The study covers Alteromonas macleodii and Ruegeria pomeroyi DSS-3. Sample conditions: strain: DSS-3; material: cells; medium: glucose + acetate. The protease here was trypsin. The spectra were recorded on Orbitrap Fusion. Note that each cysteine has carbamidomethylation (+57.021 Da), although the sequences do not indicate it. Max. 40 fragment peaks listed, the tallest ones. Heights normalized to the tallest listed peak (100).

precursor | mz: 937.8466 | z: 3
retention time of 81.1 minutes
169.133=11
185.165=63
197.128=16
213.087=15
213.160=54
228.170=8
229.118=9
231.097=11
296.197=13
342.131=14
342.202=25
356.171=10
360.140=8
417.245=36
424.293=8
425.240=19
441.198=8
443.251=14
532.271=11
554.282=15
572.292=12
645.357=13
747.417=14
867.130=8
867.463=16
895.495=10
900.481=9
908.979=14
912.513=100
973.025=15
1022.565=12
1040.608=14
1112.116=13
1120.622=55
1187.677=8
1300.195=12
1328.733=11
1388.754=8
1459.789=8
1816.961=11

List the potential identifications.
IVETEPVVKGQTAANSFKPAVLDNGVK
How sure: 0.99

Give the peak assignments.
169.133  PV-CO internal
185.165  a(2)
197.128  PV internal
213.087  ET-H2O internal
213.160  b(2)
228.170  y(2)-H2O
229.118  VE internal
231.097  ET internal
296.197  PVV internal
342.131  ETE-H2O internal
342.202  b(3)
360.140  ETE internal
417.245  y(4)
424.293  PVVK internal
425.240  b(4)-H2O
443.251  b(4)
532.271  y(5)
554.282  b(5)-H2O
572.292  b(5)
645.357  y(6)
867.130  y(25)^3+
867.463  y(25)^3+ 13C
895.495  y(9)-NH3
908.979  y(18)^2+
912.513  y(9)
973.025  y(19)^2+
1022.565  y(20)^2+
1040.608  y(10)
1112.116  y(22)-NH3^2+
1120.622  y(22)^2+
1187.677  y(11)
1300.195  y(25)^2+
1388.754  y(13)
1459.789  y(14)
1816.961  y(18)